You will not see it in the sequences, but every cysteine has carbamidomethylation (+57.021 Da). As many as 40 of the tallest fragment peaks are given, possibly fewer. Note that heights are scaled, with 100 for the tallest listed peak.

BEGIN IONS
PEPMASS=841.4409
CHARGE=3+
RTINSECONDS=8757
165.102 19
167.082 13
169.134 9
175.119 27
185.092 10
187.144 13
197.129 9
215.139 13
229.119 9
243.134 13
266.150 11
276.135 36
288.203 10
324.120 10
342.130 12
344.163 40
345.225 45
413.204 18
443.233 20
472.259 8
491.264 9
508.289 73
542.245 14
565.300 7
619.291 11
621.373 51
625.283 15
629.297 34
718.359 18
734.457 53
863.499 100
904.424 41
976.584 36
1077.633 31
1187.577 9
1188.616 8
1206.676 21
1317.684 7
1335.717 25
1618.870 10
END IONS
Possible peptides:
* FQPVM(ox)VGEPSVEETIEILYGLR	99%
Modifications: oxidation on M5
Elemental formula: C114H180N26O36S
Precursor error: +9.3 ppm
Matched intensity: 90%
Cleavages seen: 16 of 21
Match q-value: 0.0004
Neutral mass: 2521.301 Da
Explained peaks: 167.082 (int. PS-H2O), 169.134 (int. PV-CO), 175.119 (y1), 185.092 (int. PS), 187.144 (int. TI-CO), 197.129 (int. PV), 215.139 (int. TI), 229.119 (int. VE), 243.134 (int. IE), 276.135 (b2), 288.203 (y2), 344.163 (int. PVM(ox)), 345.225 (y3), 413.204 (int. EPSV), 443.233 (int. PVM(ox)V), 472.259 (b4), 491.264 (y4-NH3), 508.289 (y4), 542.245 (int. PSVEE), 619.291 (b5), 621.373 (y5), 629.297 (int. PVM(ox)VGE), 718.359 (b6), 734.457 (y6), 863.499 (y7), 904.424 (b8), 976.584 (y8), 1077.633 (y9), 1187.577 (b11), 1206.676 (y10), 1335.717 (y11), 1618.870 (y14)

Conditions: Proteins were proteolysed with trypsin. Which instrument? Q Exactive.